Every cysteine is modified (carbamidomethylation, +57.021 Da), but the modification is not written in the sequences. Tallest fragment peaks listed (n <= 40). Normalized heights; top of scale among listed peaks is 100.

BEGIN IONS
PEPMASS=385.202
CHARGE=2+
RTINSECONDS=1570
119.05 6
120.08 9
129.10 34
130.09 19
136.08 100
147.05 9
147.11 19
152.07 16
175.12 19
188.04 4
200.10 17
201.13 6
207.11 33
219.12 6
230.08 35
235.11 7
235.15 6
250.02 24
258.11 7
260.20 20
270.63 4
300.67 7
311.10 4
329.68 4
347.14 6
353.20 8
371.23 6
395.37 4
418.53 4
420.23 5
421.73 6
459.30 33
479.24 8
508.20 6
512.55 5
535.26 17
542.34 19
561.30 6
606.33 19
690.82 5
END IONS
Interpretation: YM[+15.9949]AQLK (confidence 0.98)
Mods: oxidation on M2
Elemental formula: C34H56N8O10S
Calculated monoisotopic mass: 768.3840 Da
Cleavages seen: 4 of 5
Neutral mass: 768.389 Da
Order not fixed by the main ion series: A3-Q4
Fragment ions:
y1-H2O	129.10
y1-NH3	130.09
immonium Y	136.08
y1	147.11
y2	260.20
int(M[+15.9949]AQ)	347.14
p-CH4SO^2	353.20
y3-NH3	371.23
y4	459.30
y5-CH4SO	542.34
y5	606.33

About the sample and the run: The sample material stems from Homo sapiens. The proteins underwent trypsin digestion. The data were collected using HCD fragmentation.